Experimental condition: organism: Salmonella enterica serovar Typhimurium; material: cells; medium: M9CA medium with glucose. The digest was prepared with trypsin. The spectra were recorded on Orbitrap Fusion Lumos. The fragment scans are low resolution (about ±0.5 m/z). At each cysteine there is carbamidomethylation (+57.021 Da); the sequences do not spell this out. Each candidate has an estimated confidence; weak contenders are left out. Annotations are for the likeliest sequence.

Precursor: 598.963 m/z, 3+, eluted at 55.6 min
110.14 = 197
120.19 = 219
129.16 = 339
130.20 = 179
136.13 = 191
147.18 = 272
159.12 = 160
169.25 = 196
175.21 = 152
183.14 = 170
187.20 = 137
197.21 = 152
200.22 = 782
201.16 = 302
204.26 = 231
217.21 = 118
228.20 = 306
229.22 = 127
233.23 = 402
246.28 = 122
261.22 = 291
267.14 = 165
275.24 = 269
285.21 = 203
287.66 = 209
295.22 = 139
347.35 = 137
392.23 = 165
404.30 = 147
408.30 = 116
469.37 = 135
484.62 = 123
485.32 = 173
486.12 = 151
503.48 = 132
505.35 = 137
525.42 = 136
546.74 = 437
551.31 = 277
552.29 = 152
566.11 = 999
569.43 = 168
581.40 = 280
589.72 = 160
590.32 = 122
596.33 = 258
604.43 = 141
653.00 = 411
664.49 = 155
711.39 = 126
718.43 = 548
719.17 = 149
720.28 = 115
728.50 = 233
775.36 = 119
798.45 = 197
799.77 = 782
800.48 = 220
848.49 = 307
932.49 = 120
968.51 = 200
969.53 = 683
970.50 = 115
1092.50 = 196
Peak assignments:
147.18 y(1)
204.26 y(2)
275.24 y(3)
404.30 y(4)
503.48 y(5)
932.49 y(9)
1092.50 y(10)
546.74 y(10)++
596.33 y(11)++
653.00 y(12)++
718.43 y(13)++
799.77 y(14)++
848.49 y(15)++
566.11 y(15)+++
197.21 b(2)
604.43 b(5)
129.16 y(1)-H2O
187.20 y(2)-NH3
485.32 y(5)-H2O
169.25 a(2)
136.13 Y immonium
Best hit: VPYMLVCGDKEVEAGK - firm
Elemental formula: C78H127N19O25S2
Calculated mass: 1793.8692 Da
Bond coverage: 12 of 15
Neutral mass: 1793.867 Da